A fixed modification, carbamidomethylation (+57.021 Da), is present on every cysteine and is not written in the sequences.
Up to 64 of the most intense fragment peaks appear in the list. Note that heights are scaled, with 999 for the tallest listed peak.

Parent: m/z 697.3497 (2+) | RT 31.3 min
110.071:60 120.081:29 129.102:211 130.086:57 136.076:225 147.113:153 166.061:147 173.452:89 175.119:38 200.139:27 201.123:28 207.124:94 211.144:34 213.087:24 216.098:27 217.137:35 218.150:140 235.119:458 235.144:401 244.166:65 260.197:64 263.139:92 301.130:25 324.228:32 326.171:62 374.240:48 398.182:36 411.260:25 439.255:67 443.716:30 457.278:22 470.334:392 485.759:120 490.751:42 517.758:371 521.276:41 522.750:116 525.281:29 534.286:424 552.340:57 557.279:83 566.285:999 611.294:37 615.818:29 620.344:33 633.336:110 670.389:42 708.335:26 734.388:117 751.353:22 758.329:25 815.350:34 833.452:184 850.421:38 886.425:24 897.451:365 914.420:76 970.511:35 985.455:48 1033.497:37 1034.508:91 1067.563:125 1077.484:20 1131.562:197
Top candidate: YVPHYNVM(+15.99)GVAK (high)
Mods: oxidation on M8
Theoretical neutral mass: 1392.6860 Da
Explained intensity: 74%
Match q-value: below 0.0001
Order not shown by the fragments: none
Identified fragments: y10²⁺ (566.285) | int(PH) (235.119) | y10-CH4SO²⁺ (534.286) | a2 (235.144) | y9²⁺ (517.758) | y8 (897.451) | Y immonium (136.076) | y1-H2O (129.102) | y10 (1131.562) | y8-CH4SO (833.452) | y1 (147.113) | y2 (218.150) | y10-CH4SO (1067.563) | y9-CH4SO²⁺ (485.759) | y7 (734.388) | int(PH-CO) (207.124) | b2 (263.139) | y9 (1034.508) | H immonium (110.071) | y1-NH3 (130.086) | y4 (374.240) | y7-CH4SO (670.389) | y5 (521.276) | int(PHYNV) (611.294) | int(PHY) (398.182) | y9-CH4SO (970.511) | y6 (620.344) | y11²⁺ (615.818) | y2-NH3 (201.123) | y2-H2O (200.139) | int(PHYNVM(+15.99)) (758.329) | int(HY) (301.130) | y5-CH4SO (457.278) | b9 (1077.484)

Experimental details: Species listed for the study: Sulfurospirillum multivorans and Sulfurospirillum cavolei NBRC 109482. Cleavage enzyme: trypsin. Fragmentation was carried out by HCD, with Orbitrap Fusion as the instrument.